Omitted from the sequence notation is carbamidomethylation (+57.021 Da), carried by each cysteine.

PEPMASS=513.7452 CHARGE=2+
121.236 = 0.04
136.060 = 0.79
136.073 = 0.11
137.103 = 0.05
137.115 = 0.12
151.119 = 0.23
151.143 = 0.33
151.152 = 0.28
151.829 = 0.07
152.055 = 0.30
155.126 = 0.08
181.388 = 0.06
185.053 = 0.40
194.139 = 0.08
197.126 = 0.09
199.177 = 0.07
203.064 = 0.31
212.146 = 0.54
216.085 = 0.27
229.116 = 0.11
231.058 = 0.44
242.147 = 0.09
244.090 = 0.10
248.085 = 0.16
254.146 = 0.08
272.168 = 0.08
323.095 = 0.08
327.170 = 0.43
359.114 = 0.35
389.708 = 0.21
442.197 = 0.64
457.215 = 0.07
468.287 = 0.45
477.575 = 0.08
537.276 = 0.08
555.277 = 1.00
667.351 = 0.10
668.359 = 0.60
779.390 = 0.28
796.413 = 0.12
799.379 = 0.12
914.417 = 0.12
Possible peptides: {"DDQLLDDGK(+8.01)": "very high"}
Mods: a heavy SILAC label on K9
Theoretical neutral mass: 1025.4757 Da
Precursor error: +0.2 ppm
Explained intensity: 57%
Bonds covered: 7 of 8
Species: Homo sapiens
Precursor neutral mass: 1025.476 Da
Annotated peaks:
555.277 y5
442.197 y4
668.359 y6
212.146 y2
231.058 b2
327.170 y3
359.114 b3
203.064 a2
779.390 y7-NH3
389.708 y7-H2O(2+)
137.115 y1-H2O
796.413 y7
229.116 LD internal
244.090 DQ internal
242.147 QL internal
194.139 y2-H2O
155.126 y1
537.276 y5-H2O
457.215 LLDD internal

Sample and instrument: Organism of origin: Homo sapiens. The measurements were made on Orbitrap Fusion.